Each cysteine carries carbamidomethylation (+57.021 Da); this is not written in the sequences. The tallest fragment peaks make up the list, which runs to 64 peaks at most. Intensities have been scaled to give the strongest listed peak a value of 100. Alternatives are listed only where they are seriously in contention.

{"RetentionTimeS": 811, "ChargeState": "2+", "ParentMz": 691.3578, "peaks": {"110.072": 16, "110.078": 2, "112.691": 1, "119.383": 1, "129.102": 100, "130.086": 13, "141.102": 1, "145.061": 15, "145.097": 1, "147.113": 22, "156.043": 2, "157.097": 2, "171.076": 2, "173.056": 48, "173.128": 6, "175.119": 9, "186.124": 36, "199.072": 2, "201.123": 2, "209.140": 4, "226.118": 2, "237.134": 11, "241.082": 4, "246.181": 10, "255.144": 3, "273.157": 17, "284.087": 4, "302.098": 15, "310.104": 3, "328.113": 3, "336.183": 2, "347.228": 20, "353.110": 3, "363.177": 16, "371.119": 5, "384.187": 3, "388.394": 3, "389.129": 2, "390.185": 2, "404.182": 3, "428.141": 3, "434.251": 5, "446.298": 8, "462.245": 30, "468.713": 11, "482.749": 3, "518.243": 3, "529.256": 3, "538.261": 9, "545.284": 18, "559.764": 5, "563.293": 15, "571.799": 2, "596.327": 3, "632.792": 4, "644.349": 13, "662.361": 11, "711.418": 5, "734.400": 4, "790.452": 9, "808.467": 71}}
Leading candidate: [+43.0058]-EESGKPGAHVTVK
ID confidence: very likely, 90%
Not ruled out: n/a
Elemental formula: C58H96N18O21
Share of listed intensity explained: 82%
Backbone bonds with an ion: 9 of 12
Protein: Heterogeneous nuclear ribonucleoproteins A2/B1 (HNRNPA2B1, P22626)
Protein positions: 100-112
Taxon: Homo sapiens
Measured neutral mass: 1380.701 Da
Stretches of unproven order: G4-K5, G7-H9
Fragment assignments:
- y1-H2O, 129.102
- y8, 808.467
- b1, 173.056
- int(GK), 186.124
- int(PGAHV), 462.245
- y1, 147.113
- y3, 347.228
- int(SGK), 273.157
- Imm-H, 110.072
- int(PGAH), 363.177
- int(PGAHVT), 563.293
- a1, 145.061
- b2, 302.098
- y1-NH3, 130.086
- int(HV), 237.134
- b9^2+, 468.713
- y2, 246.181
- y8-H2O, 790.452
- y4, 446.298
- int(VT-CO), 173.128
- y7, 711.418
- b11-H2O^2+, 559.764
- b3-H2O, 371.119
- b2-H2O, 284.087
- int(HV-CO), 209.140
- y12-H2O^2+, 596.327
- b10^2+, 518.243
- int(SGK-H2O), 255.144
- b4-H2O, 428.141
- b3, 389.129
- int(VT), 201.123
- int(PGA), 226.118

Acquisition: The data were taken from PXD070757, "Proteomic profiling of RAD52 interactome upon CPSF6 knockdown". The sample comes from Homo sapiens. The sample: strain: HEK293T; material: cells; treatment: RAD52-FLAG bait; extract: anti-FLAG immunoprecipitation. The protein sample was treated with trypsin for digestion. Setup: Q Exactive, HCD.